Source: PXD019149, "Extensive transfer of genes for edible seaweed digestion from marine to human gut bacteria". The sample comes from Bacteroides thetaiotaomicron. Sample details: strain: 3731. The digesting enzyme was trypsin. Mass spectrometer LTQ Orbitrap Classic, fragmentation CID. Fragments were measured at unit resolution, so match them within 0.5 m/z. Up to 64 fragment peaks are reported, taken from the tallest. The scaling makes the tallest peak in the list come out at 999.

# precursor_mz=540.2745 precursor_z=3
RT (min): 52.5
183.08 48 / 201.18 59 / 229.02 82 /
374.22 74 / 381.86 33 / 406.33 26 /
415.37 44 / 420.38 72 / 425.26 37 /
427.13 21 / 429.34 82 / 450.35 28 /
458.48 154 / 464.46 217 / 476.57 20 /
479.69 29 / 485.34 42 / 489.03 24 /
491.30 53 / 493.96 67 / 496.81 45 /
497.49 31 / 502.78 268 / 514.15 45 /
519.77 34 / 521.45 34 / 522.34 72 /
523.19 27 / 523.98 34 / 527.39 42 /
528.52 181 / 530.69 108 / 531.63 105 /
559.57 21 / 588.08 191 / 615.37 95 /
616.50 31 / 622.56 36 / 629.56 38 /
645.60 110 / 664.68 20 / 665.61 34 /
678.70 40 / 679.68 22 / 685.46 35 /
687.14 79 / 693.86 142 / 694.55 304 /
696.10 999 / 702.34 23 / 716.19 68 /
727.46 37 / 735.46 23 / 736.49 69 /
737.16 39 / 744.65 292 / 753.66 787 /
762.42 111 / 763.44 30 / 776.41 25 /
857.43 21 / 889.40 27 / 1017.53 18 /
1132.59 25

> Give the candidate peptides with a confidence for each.
IDTDKFHFIKPEE
Reliability: 99%

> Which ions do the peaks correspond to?
201.18 is a2+; 229.02 is b2+; 374.22 is y3+; 381.86 is y6++; 427.13 is b4-H2O+; 429.34 is b7++; 450.35 is y7++; 458.48 is y11-H2O+++; 464.46 is y11+++; 502.78 is b8++ or y12+++; 523.98 is y8++; 588.08 is y9++; 615.37 is y5+; 616.50 is y5+ M+1; 645.60 is y10++; 696.10 is y11++; 702.34 is b6-H2O+; 736.49 is b12++; 753.66 is y12++; 762.42 is y6+; 763.44 is y6+ M+1; 857.43 is b7+

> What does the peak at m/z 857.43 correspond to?
The ion b7+ accounts for m/z 857.43: the first 7 residues (IDTDKFH), charge 1+.

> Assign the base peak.
The identity of the m/z 696.10 peak is y11++: the last 11 residues (TDKFHFIKPEE), charge 2+.

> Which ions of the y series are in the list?
y3, y5, y6, y7, y8, y9, y10, y11 and y12.

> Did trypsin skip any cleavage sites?
Yes; the enzyme missed 1, after K5.